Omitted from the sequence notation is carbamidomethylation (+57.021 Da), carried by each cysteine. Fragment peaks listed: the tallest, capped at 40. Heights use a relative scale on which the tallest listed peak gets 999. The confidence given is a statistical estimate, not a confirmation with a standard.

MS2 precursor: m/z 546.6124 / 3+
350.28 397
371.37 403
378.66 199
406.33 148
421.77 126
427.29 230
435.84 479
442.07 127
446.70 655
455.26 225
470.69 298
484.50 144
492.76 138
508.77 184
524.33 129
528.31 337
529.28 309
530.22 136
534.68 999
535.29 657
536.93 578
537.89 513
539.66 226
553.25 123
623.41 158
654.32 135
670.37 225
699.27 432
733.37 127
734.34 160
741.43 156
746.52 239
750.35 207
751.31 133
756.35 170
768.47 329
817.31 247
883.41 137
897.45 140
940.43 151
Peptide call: RQAVTNAENTFSATK - 0.99
Molecular formula: C68H112N22O25
Theoretical neutral mass: 1636.8169 Da
Mass error: -0.9 ppm
Bonds covered: 8 of 14
Observed mass: 1636.815 Da
Order not shown by the fragments: R1-V4, T5-N6, S12-T14
Annotated peaks: b7^2 371.37 | y4 406.33 | b8^2 435.84 | b4 455.26 | b9^2 492.76 | y5 553.25 | y6 654.32 | b6 670.37 | b7 or y14^2 741.43 | b14^2 746.52 | y7 768.47 | y8 897.45

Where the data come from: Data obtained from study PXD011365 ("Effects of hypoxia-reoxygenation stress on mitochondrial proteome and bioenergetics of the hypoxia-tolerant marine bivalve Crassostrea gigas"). The biological source of the sample is Magallana gigas. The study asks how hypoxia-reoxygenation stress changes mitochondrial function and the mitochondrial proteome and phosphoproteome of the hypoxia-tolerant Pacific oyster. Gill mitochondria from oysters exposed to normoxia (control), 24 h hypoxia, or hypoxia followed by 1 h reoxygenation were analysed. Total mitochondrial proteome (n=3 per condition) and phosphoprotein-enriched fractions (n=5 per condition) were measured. Sample details: material: gill mitochondria; extract: phosphoprotein-enriched mitochondrial proteins. Protease: trypsin. Fragment m/z values are accurate only to about 0.5.